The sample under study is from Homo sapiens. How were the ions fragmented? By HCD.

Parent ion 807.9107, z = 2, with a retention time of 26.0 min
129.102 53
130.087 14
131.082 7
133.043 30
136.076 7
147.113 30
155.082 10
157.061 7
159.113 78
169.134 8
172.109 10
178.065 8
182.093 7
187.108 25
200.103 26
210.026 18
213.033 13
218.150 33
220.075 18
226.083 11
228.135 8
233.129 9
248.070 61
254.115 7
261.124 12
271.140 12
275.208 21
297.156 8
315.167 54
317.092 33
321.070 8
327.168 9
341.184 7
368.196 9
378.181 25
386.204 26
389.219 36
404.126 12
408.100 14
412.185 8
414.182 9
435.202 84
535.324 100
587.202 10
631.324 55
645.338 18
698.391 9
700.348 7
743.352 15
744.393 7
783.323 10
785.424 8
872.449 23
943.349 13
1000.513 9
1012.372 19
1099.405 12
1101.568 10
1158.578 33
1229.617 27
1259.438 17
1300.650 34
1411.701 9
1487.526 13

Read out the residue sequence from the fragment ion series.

Precursor at m/z 807.9107 and 2+, hence neutral mass 1613.807 Da.

y ladder (C-terminus first), start = water + proton (19.018):
y1 147.113: +128.095 = K
y2 275.208: +128.095 = K
y4 535.324: +260.116 = a gap consistent with L/I + M(+15.99), or P + Y
y5 698.391: +163.067 = Y
y6 785.424: +87.033 = S
y7 872.449: +87.025 = S
y8 1000.513: +128.064 = Q
y9 1101.568: +101.055 = T
y10 1158.578: +57.010 = G
y11 1229.617: +71.039 = A
y12 1300.650: +71.033 = A
Beyond the last y ion, up to the whole peptide (MH+): 314.16 = a gap consistent with K + W

With a proton (1.007) as the starting point, the b ladder from the N-terminus reads:
b2 187.108: +186.101 = a gap consistent with S + V
b3 315.167: +128.059 = Q
b4 386.204: +71.037 = A

Result: <gap 186.101>QAAGTQSSY<gap 260.116>KK, incomplete where a mass is shown.

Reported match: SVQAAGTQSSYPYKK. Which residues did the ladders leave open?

SV accounts for the 186.101 gap (calc. 186.100).
PY accounts for the 260.116 gap (calc. 260.116).
Peptide mass: 1613.805 Da (calculated).

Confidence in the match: confident
Interpreted peaks: y1-H2O 129.102 | y1-NH3 130.087 | imm Y 136.076 | y1 147.113 | a2 159.113 | b2 187.108 | internal-AAG 200.103 | internal-QAA 271.140 | y2 275.208 | b3-H2O 297.156 | b3 315.167 | b4-H2O 368.196 | b4 386.204 | internal-PYK 389.219 | y4 535.324 | y5 698.391 | y6 785.424 | y7 872.449 | y8 1000.513 | y9 1101.568 | y10 1158.578 | y11 1229.617 | y12 1300.650 | y13-NH3 1411.701